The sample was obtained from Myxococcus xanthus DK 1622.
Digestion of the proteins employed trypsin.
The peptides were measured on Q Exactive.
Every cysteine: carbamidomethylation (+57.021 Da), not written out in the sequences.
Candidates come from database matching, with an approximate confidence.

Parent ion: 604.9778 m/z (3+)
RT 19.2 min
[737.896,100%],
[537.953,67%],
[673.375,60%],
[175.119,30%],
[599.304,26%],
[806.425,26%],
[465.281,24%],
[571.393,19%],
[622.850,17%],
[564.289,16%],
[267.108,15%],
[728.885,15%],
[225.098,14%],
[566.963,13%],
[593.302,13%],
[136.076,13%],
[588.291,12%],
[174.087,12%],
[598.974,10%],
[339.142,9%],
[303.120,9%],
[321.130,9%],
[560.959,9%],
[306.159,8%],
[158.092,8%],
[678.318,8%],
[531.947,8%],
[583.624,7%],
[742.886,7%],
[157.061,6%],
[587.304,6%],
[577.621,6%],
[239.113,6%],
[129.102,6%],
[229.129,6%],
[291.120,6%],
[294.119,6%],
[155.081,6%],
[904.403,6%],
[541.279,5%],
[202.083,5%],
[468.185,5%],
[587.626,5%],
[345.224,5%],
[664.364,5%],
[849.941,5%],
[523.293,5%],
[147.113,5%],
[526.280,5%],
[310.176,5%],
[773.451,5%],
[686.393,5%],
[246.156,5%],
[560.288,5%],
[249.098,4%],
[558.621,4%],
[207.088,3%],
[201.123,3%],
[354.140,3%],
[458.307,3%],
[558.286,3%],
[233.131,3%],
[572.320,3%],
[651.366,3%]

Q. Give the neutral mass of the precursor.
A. 1811.912 Da, where the mass equals 3 times (m/z − 1.00728).

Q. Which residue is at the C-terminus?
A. Arginine, R.

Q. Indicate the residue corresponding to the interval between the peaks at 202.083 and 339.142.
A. It works out to 137.059, which fits histidine (H) (residue mass 137.059).

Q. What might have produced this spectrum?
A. NSHETTVDRSDILVAR - 99%

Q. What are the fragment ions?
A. y1-NH3 = 158.092; a2 = 174.087; y1 = 175.119; int(TV) = 201.123; b2 = 202.083; int(SH-H2O) = 207.088; int(SH) = 225.098; y2-NH3 = 229.129; int(HE-CO) = 239.113; y2 = 246.156; int(HE-H2O) = 249.098; int(HE) = 267.108; b3-H2O = 321.130; b3 = 339.142; y3 = 345.224; int(SHE) = 354.140; y4 = 458.307; y8++ = 465.281; b4 = 468.185; y14+++ = 537.953; y15+++ = 566.963; y5 = 571.393; y10++ = 572.320; p-H2O+++ = 598.974; p-NH3+++ = 599.304; y11++ = 622.850; y12-H2O++ = 664.364; y12++ = 673.375; b12++ = 678.318; y13-H2O++ = 728.885; y13++ = 737.896; y7 = 773.451; y14++ = 806.425; y15++ = 849.941